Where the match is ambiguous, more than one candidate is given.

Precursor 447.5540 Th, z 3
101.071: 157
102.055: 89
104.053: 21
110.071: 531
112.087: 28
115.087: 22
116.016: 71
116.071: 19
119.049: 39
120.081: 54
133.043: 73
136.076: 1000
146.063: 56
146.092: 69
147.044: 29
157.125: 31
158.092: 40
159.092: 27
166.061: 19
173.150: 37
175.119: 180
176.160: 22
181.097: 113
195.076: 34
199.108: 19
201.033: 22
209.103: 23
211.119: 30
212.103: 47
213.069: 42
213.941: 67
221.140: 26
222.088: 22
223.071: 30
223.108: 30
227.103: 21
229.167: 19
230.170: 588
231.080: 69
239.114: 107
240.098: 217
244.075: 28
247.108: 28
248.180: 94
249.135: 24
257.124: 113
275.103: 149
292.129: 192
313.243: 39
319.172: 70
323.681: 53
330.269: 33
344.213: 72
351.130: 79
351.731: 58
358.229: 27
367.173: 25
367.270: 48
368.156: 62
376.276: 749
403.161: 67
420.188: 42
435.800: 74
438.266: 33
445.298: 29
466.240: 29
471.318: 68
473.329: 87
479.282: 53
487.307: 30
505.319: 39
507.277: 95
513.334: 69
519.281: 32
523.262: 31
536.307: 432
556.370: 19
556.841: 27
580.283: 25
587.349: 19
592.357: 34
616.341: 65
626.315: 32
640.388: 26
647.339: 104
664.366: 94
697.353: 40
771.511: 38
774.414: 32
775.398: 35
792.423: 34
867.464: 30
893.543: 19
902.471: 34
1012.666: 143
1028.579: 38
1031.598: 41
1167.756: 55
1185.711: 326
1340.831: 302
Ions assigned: 376.276 y1 +K(tmt) | 536.307 y2 +C(cam) | 664.366 y3 +Q | 792.423 y4 +Q | 519.281 y2-NH3 | 647.339 y3-NH3 | 774.414 y4-H2O | 775.398 y4-NH3 | 275.103 b2-H2O | 403.161 b3-H2O | 102.055 a1 | 420.188 YQQ internal | 101.071 imm(Q) | 133.043 imm(C(cam)) | 136.076 imm(Y) | 230.170 tag ion
Sequence: (ac)-SYQQQQC(cam)K(tmt) [98%]
Stretches of unproven order: S1-Q4

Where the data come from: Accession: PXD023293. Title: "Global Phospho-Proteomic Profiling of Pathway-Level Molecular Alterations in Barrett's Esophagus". Sample source (organism): Homo sapiens. Proteolytic enzyme: trypsin. Note that the instrument was Q Exactive HF-X. Note that fragments of known charge are reported as if singly charged.